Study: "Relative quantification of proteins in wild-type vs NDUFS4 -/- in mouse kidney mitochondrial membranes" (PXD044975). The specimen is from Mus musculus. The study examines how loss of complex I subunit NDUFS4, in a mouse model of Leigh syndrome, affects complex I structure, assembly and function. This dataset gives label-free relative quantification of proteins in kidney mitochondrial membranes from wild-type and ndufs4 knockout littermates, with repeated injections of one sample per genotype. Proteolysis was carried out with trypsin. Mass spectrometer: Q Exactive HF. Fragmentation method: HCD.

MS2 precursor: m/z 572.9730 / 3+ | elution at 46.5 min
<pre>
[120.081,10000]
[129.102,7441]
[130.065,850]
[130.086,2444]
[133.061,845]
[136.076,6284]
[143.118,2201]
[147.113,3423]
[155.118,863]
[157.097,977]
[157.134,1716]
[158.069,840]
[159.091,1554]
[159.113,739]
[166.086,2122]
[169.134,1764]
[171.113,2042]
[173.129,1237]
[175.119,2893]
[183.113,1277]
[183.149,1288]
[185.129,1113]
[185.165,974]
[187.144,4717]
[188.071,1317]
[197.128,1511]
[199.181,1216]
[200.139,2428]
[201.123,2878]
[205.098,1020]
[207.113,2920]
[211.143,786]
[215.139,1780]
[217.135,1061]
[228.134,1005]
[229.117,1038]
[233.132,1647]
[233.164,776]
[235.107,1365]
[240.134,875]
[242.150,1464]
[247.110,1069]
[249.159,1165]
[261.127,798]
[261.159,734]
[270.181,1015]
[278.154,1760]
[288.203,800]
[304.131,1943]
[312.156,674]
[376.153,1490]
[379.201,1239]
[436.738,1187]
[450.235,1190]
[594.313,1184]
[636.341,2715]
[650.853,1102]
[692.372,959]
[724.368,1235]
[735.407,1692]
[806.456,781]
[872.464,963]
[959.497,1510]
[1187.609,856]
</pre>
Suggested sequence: LGVM[+15.9949]IDLSHVSVATMK
Confidence in the match: very strong, 99%
Calculated monoisotopic mass: 1715.8950 Da | Share of listed intensity explained: 36% | Bonds covered: 12 of 15 | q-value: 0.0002 | Species: Mus musculus | Measured neutral mass: 1715.897 Da | Order not fixed by the main ion series: L1-G2, D6-L7, S11-V12
Fragment ions: 147.113 -> y1, 278.154 -> y2, 379.201 -> y3, 450.235 -> y4, 636.341 -> y6, 735.407 -> y7, 872.464 -> y8, 436.738 -> y8^2, 959.497 -> y9, 1187.609 -> y11, 594.313 -> y11^2, 650.853 -> y12^2, 724.368 -> y13^2, 171.113 -> b2, 270.181 -> b3, 129.102 -> y1-H2O, 130.086 -> y1-NH3, 261.127 -> y2-NH3, 692.372 -> y13-CH4SO^2, 143.118 -> a2, 304.131 -> internal GVM[+15.9949], 376.153 -> internal M[+15.9949]ID